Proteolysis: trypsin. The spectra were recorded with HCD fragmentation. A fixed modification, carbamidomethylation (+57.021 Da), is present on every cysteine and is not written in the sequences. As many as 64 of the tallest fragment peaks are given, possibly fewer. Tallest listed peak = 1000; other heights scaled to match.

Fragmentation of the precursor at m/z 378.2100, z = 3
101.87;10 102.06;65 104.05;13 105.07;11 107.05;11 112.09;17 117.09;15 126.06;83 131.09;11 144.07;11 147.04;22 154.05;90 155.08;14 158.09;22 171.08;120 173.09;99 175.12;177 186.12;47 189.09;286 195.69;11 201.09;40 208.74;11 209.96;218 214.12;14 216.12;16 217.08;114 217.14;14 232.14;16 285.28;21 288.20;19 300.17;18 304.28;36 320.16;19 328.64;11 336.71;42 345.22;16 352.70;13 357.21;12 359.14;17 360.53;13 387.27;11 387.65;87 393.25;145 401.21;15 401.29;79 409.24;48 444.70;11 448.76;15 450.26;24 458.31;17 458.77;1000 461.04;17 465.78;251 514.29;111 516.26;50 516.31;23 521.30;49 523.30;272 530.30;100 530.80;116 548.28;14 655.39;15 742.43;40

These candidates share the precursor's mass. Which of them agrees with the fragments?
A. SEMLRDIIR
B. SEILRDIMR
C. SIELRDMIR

SEMLRDIIR, candidate A.

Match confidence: confident
Annotation:
y1 175.12
y2 288.20
y3 401.29
y4 516.31
y5^2 336.71
y6^2 393.25
y7^2 458.77
y8^2 523.30
b2 217.08
y1-17 158.09
y5-17 655.39
y7-17^2 450.26
y8-18^2 514.29
a2 189.09
int. MLRD 516.26
imm E 102.06
imm M 104.05
imm R-17 112.09